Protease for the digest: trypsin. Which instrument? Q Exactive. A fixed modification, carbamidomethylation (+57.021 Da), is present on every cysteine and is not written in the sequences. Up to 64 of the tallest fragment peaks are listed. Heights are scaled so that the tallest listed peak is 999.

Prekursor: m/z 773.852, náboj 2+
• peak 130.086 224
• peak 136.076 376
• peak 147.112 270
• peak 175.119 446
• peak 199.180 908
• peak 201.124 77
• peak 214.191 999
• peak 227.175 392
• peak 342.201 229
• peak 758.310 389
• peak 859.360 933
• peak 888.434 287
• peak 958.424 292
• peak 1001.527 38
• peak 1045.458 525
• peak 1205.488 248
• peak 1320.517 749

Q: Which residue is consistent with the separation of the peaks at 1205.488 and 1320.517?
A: A gap of 115.029 fits aspartate (D), residue mass 115.027.

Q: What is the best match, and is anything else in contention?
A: ILDCSVTSCSYNK
Posterior probability: 99%
Alternative assignments: none found

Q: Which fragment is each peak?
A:
130.086	y1-NH3+
136.076	imm(Y)
147.112	y1+
199.180	a2+
201.124	int. VT
227.175	b2+
342.201	b3+
758.310	y6+
859.360	y7+
958.424	y8+
1045.458	y9+
1205.488	y10+
1320.517	y11+

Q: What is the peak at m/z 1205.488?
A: Ion y10+ is the peak at m/z 1205.488: the last 10 residues (CSVTSCSYNK), charge 1+.

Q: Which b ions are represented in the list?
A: b2 and b3.